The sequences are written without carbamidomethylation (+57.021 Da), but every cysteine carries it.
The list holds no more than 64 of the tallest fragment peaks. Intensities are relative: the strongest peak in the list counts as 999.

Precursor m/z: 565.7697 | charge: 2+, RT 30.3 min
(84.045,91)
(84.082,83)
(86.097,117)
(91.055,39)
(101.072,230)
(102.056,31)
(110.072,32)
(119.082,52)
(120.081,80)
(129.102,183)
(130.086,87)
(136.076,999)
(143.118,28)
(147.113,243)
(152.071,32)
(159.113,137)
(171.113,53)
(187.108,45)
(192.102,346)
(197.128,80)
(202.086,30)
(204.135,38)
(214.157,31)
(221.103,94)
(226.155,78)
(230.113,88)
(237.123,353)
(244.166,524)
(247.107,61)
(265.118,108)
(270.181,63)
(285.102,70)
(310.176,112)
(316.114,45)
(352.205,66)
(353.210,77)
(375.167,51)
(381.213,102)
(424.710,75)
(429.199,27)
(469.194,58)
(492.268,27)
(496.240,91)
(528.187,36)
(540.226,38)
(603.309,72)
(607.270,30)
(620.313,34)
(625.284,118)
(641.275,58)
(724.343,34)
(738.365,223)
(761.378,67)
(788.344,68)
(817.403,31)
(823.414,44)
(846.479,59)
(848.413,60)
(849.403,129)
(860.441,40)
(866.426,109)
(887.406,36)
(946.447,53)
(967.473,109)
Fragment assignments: 147.113 is y1+ +K; 310.176 is y2+ +Y; 381.213 is y3+ +A; 496.240 is y4+ +D; 625.284 is y5+ +E; 738.365 is y6+ +L; 866.426 is y7+ +Q; 967.473 is y8+ +T; 265.118 is b2+ +YT; 129.102 is y1-H2O+; 130.086 is y1-NH3+; 607.270 is y5-H2O+; 848.413 is y7-H2O+; 849.403 is y7-NH3+; 424.710 is y7-H2O++; 247.107 is b2-H2O+; 375.167 is b3-H2O+; 237.123 is a2+; 230.113 is int TQ; 316.114 is int EDA; 429.199 is int LEDA; 84.045 is imm(E-H2O); 84.082 is imm(K-NH3); 86.097 is imm(L/I); 101.072 is imm(Q); 102.056 is imm(E); 136.076 is imm(Y)
Candidate: YTQLEDAYK
Confidence in the match: 0.99
Modified residues: none
Precursor mass error: -3.8 ppm
Bond coverage: 8 of 8
Source protein: CTP synthase (pyrG, A1B8D4)
Protein's organism: Paracoccus denitrificans
Precursor neutral mass: 1129.525 Da

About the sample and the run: Sample origin: Paracoccus denitrificans PD1222. Conditions of this sample: strain: PD1222; material: cells; time: mid-exponential phase; extract: SDS lysate, tryptic peptides (SP3). Proteolytic enzyme: trypsin. MS/MS acquired on Q Exactive.